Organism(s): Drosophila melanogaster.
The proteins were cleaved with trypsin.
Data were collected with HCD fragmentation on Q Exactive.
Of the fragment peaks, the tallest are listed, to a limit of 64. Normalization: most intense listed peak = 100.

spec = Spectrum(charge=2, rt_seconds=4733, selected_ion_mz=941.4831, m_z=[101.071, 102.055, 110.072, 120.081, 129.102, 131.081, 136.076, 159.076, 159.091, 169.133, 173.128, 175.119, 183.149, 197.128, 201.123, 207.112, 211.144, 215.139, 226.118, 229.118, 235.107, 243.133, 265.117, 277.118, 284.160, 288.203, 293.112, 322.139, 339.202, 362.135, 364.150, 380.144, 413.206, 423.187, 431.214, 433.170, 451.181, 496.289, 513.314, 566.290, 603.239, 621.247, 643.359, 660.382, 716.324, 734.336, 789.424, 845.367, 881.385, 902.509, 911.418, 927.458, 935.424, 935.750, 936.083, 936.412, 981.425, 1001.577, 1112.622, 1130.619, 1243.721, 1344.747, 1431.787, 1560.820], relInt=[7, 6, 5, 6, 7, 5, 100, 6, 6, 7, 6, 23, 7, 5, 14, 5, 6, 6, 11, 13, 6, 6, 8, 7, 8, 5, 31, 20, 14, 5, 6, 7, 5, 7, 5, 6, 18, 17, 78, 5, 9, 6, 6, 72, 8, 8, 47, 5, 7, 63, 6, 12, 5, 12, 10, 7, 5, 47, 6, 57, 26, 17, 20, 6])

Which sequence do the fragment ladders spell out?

Precursor: m/z 941.4831; charge: 2+; neutral mass: 1880.952 Da.

Reading the y ions from the C-terminus, with water plus a proton (19.018) as the start:
y1 175.119: +156.101 = R
y2 288.203: +113.084 = L/I
y4 513.314: +225.111 = a gap (could be P + Q, in either order)
y5 660.382: +147.068 = F
y6 789.424: +129.042 = E
y7 902.509: +113.085 = L/I
y8 1001.577: +99.068 = V
y9 1130.619: +129.042 = E
y11 1344.747: +214.128 = a gap (could be L/I + T, in either order)
y12 1431.787: +87.040 = S
y13 1560.820: +129.033 = E
MH+ minus the last y ion: 321.14 = an open gap

b ladder, starting at 1.007 for a proton, read from the N-terminus:
b2 159.076: +158.069 = a gap (could be A + S, or G + T, in either order)
b3 322.139: +163.063 = Y
b4 451.181: +129.042 = E
b? 881.385: +430.204 = an open gap

Putting the steps together: {158.069}YES{214.128}EVLEF{225.111}LR. This is not a full sequence. Any L could be I.

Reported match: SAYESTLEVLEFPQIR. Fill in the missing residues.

The gap of 158.069 is SA, calculated 158.069.
The gap of 214.128 is TL, calculated 214.132.
The gap of 225.111 is PQ, calculated 225.111.
Calculated mass 1880.952 Da; observed 1880.952 Da.

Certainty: firm, 99%
Assigned peaks: 136.08 (imm. Y), 513.31 (y4), 660.38 (y5), 902.51 (y7), 1130.62 (y9), 1001.58 (y8), 789.42 (y6), 293.11 (internal-YE), 175.12 (y1), 1431.79 (y12), 322.14 (b3), 451.18 (b4), 496.29 (y4-NH3), 1344.75 (y11), 339.20 (internal-PQI), 201.12 (internal-EV-CO), 229.12 (internal-EV), 226.12 (internal-PQ), 265.12 (internal-YE-CO), 734.34 (b7-H2O), 881.39 (b8), 380.14 (internal-YES), 423.19 (a4), 101.07 (imm. Q), 277.12 (internal-EF), 243.13 (internal-LE), 433.17 (b4-H2O), 364.15 (internal-AYE), 235.11 (internal-AY), 215.14 (internal-TL), 621.25 (b6-H2O), 643.36 (y5-NH3), 120.08 (imm. F), 159.08 (b2), 102.06 (imm. E), 1560.82 (y13), 197.13 (internal-TL-H2O), 362.14 (internal-YES-H2O), 288.20 (y2), 131.08 (a2), 431.21 (internal-ESTL), 207.11 (internal-AY-CO)